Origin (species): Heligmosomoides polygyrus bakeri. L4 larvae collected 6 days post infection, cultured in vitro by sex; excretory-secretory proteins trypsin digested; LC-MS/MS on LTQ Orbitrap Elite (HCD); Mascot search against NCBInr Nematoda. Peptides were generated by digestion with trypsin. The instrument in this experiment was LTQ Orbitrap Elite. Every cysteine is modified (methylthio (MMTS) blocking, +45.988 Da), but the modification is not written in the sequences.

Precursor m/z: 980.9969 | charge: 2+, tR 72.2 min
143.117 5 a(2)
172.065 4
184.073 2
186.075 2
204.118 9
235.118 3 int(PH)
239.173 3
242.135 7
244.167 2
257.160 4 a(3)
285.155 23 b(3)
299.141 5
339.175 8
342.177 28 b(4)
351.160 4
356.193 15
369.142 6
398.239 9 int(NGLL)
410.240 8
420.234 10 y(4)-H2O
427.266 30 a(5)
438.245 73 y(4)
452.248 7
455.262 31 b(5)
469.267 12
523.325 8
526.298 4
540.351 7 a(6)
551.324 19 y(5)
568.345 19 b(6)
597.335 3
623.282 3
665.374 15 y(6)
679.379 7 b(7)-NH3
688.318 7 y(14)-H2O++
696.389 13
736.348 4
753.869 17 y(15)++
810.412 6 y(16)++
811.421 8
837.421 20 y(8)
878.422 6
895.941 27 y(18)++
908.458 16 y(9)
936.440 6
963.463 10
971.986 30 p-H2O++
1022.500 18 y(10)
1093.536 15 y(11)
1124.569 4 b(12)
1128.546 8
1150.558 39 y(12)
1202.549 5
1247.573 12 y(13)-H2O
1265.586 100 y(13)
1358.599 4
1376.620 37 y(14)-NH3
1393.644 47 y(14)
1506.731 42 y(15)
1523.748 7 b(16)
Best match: AVNGLLQN(deam)GANAGDNLPHGK - 0.99
Modifications: deamidation on N8
Precursor mass error: +1.5 ppm
Protein match: SCP domain-containing protein (HPBE_LOCUS11707, A0A183FU71)
Taxon: Heligmosomoides polygyrus
Observed mass: 1959.979 Da